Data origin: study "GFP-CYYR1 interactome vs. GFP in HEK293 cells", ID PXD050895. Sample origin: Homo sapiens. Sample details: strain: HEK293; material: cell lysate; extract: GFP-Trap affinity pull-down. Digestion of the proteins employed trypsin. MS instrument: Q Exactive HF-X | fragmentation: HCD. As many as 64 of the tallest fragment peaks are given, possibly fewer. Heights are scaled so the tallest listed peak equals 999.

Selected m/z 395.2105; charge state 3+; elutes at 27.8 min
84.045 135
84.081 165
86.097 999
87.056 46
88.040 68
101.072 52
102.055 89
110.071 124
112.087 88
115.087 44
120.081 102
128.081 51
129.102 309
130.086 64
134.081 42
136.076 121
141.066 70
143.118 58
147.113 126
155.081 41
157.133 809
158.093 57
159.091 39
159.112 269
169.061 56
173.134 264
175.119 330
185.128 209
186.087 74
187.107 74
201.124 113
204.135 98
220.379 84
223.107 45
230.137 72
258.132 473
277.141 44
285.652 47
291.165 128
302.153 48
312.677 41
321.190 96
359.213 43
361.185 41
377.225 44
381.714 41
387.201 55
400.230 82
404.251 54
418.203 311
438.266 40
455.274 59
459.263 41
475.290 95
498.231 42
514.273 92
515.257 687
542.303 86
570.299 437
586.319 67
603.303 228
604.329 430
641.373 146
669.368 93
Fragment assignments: 84.045 = imm(E-H2O); 86.097 = imm(L/I); 88.040 = a1; 101.072 = imm(Q); 102.055 = imm(E); 112.087 = imm(R-NH3); 158.093 = y1-NH3; 175.119 = y1; 201.124 = a2; 258.132 = y5++; 277.141 = b5-NH3++; 285.652 = b5++; 361.185 = y3; 418.203 = y4; 455.274 = internal LRGQ; 498.231 = y5-NH3; 515.257 = y5; 542.303 = a5; 570.299 = b5; 641.373 = a6; 669.368 = b6
Sequence: DLRGQVPGGER
Match confidence: confident
Formula: C48H82N18O17
Theoretical neutral mass: 1182.6105 Da
Error: -0.7 ppm
Backbone bonds with an ion: 5 of 10
Source protein: Mapk-regulated corepressor-interacting protein 1 (MCRIP1, C9JLW8)
Taxon: Homo sapiens
Neutral mass: 1182.610 Da
Residues whose order the peaks leave open: D1-Q5, G9-E10